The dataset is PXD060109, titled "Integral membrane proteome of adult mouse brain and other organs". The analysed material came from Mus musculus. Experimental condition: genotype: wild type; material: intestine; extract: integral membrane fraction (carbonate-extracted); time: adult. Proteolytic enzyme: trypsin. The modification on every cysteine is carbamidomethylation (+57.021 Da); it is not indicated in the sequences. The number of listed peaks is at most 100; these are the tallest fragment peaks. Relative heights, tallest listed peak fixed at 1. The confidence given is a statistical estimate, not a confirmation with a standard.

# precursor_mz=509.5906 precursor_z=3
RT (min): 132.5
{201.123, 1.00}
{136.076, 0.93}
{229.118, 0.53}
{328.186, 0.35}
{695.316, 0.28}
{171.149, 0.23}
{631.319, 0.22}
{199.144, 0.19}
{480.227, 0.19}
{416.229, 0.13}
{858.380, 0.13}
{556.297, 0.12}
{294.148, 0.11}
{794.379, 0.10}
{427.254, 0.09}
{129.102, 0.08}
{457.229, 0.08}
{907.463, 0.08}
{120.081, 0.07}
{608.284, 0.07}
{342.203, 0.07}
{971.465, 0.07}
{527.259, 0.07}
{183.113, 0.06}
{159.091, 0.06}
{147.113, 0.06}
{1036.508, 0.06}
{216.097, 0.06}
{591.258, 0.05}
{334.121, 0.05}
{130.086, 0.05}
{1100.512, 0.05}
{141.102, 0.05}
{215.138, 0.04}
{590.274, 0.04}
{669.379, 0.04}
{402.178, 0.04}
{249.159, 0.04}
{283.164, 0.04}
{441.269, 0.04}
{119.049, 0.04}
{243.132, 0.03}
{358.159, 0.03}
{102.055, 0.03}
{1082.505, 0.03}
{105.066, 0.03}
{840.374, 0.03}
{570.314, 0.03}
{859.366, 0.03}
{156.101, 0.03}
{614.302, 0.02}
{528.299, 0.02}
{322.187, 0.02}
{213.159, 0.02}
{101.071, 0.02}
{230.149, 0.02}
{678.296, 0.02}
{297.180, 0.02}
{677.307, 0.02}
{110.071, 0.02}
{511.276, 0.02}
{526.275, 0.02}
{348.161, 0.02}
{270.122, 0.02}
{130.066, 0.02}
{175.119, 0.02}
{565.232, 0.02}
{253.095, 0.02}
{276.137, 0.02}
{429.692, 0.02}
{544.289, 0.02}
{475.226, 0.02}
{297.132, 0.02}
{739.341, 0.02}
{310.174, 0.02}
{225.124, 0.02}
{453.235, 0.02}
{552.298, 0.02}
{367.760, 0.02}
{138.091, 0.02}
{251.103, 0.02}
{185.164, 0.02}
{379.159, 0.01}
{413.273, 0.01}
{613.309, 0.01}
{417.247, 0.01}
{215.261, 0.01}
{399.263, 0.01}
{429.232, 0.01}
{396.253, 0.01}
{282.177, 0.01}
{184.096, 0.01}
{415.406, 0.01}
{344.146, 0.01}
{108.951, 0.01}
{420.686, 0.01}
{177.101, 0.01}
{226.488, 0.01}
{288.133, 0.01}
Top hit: DLVVELYSQWM(ox)K
Confidence: 99%
PTMs: oxidation on M11; Monoisotopic mass: 1525.7487 Da; Precursor error: +0.9 ppm; Bond coverage: 10 of 11; From protein: Aminopeptidase N (Anpep, P97449); Residues: 769-780; Measured neutral mass: 1525.750 Da
Marked peaks: 101.071 imm Q; 102.055 imm E; 129.102 y1-18; 130.086 y1-17; 136.076 imm Y; 147.113 y1; 159.091 imm W; 171.149 VV-28 internal; 185.164 LV-28 internal; 199.144 VV internal; 201.123 a2; 213.159 LV internal; 215.138 EL-28 internal; 216.097 SQ internal; 225.124 EL-18 internal; 229.118 b2; 230.149 y2-64; 243.132 EL internal; 251.103 YS internal; 276.137 y2-18; 294.148 y2; 310.174 b3-18; 328.186 b3; 334.121 WM(ox) internal; 342.203 VEL internal; 348.161 y5^2; 379.159 YSQ internal; 399.263 a4; 402.178 SQW internal; 416.229 y3-64; 420.686 y6-18^2; 427.254 b4; 429.692 y6^2; 441.269 LVVE internal; 480.227 y3; 528.299 a5; 544.289 y4-64; 556.297 b5; 590.274 y4-18; 591.258 y4-17; 608.284 y4; 631.319 y5-64; 669.379 b6; 677.307 y5-18; 678.296 y5-17; 695.316 y5; 794.379 y6-64; 840.374 y6-18; 858.380 y6; 907.463 y7-64; 971.465 y7; 1036.508 y8-64; 1082.505 y8-18; 1100.512 y8